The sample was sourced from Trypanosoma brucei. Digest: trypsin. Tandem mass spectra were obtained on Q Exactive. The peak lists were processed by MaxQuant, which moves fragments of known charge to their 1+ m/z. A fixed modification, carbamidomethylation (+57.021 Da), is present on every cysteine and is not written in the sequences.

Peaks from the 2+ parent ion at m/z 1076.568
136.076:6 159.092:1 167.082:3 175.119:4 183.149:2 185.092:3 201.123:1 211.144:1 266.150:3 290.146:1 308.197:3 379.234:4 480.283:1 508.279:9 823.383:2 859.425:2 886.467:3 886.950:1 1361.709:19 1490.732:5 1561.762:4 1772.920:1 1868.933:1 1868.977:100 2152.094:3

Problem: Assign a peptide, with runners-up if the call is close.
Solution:
1. PSVPPIAEPISQLLQYEDR (prob. 0.99)

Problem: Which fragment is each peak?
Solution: imm Y (136.076) | b2-H2O (167.082) | y1 (175.119) | internal PI-CO (183.149) | b2 (185.092) | internal IS (201.123) | internal PI (211.144) | b3-H2O (266.150) | y2 (290.146) | internal PPI (308.197) | internal PPIA (379.234) | internal PPIAE (508.279) | y15++ (886.467) | y11 (1361.709) | y16 (1868.977)

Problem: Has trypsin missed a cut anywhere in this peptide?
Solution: The peptide contains none.

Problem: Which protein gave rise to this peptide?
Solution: adenylate cyclase (Tb07.2F2.270, Q57VK5), residues 814 to 832 (shared; other genes: 4).

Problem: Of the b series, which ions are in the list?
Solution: b2.

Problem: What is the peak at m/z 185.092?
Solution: m/z 185.092 is assigned as b2, that is, the first 2 residues (PS), charge 1+.